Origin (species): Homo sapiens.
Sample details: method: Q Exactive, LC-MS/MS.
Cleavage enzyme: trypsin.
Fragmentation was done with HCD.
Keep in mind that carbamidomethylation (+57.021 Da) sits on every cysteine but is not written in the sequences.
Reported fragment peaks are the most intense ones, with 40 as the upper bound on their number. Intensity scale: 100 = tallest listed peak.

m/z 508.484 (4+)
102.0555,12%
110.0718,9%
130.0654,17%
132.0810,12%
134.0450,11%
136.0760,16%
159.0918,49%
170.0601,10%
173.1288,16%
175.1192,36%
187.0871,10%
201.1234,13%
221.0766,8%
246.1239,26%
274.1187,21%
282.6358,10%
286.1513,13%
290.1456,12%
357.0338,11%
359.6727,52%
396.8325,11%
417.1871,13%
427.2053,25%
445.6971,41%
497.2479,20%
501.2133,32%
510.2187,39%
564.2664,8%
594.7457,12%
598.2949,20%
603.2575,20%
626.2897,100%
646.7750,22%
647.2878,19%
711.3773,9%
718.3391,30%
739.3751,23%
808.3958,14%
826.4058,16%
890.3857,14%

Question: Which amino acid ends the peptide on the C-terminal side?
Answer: It is arginine (R).

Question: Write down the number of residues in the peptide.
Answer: Number of residues: 18.

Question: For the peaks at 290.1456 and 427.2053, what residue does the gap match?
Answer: Spacing 137.0597 -> histidine (H), residue mass 137.0589.

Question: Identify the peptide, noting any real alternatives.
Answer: REPGGELSWEGN[+0.9840]GPHHDR (confident, 99%)

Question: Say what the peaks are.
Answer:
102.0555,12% imm E
110.0718,9% imm H
130.0654,17% ?
132.0810,12% ?
134.0450,11% ?
136.0760,16% ?
159.0918,49% imm W
170.0601,10% ?
173.1288,16% int LS-CO
175.1192,36% y1
187.0871,10% ?
201.1234,13% int LS
221.0766,8% ?
246.1239,26% int SW-CO
274.1187,21% int SW
282.6358,10% y4++
286.1513,13% b2
290.1456,12% y2
357.0338,11% ?
359.6727,52% y6++
396.8325,11% ?
417.1871,13% y7++
427.2053,25% y3
445.6971,41% y8++
497.2479,20% b5
501.2133,32% y9-H2O++
510.2187,39% y9++
564.2664,8% y4
594.7457,12% y10-NH3++
598.2949,20% a6
603.2575,20% y10++
626.2897,100% b6
646.7750,22% y11++
647.2878,19% ?
711.3773,9% a7
718.3391,30% y6
739.3751,23% b7
808.3958,14% b8-H2O
826.4058,16% b8
890.3857,14% y8